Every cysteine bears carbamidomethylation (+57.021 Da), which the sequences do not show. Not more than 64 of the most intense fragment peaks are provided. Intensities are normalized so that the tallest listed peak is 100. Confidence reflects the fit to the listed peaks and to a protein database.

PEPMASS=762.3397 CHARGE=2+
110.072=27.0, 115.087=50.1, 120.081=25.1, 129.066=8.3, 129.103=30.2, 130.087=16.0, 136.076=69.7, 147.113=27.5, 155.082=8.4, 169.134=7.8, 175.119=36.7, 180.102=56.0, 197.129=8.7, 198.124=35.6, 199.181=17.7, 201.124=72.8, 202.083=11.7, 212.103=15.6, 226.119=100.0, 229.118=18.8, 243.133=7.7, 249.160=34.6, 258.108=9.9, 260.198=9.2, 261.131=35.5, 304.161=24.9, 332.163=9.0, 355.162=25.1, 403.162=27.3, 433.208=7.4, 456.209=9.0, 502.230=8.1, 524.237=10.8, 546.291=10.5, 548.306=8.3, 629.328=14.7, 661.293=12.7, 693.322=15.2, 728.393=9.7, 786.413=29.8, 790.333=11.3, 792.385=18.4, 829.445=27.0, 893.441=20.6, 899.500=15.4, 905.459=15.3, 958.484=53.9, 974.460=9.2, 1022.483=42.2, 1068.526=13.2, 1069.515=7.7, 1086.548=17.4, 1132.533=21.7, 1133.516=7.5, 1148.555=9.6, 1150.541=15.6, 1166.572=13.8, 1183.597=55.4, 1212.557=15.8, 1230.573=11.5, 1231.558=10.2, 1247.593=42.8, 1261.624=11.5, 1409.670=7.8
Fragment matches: 201.12 (a2), 129.10 (y1-18), 147.11 (y1), 110.07 (immonium H), 120.08 (immonium F), 229.12 (b2), 130.09 (y1-17), 661.29 (y5), 790.33 (y6), 524.24 (y4), 1231.56 (y11-64), 974.46 (y8)
Peptide: DISSM(ox)AIEHFDDK (0.99)
Chemical formula: C64H98N16O25S
Monoisotopic mass: 1522.6610 Da
Error: +2.5 ppm
Bonds covered: 6 of 12
Residues the ladder does not order: D1-I2, S3-M5, A6-I7, F10-D12

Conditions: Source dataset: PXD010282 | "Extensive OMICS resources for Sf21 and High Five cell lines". Organisms in this study: Spodoptera frugiperda and Trichoplusia ni. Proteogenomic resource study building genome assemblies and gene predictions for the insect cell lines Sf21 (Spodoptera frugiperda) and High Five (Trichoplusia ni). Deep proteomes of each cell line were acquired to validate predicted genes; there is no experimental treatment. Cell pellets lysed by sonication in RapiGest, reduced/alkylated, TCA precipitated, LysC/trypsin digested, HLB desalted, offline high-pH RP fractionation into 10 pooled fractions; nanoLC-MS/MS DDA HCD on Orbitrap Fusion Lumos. The sample: strain: Sf21; material: cells; extract: tryptic peptides, high pH reversed-phase prefractionated; method: MaxQuant Andromeda peak list, HCD FTMS. Digestion was done with trypsin. Fragments with a clear isotope pattern were recalculated as singly charged ions.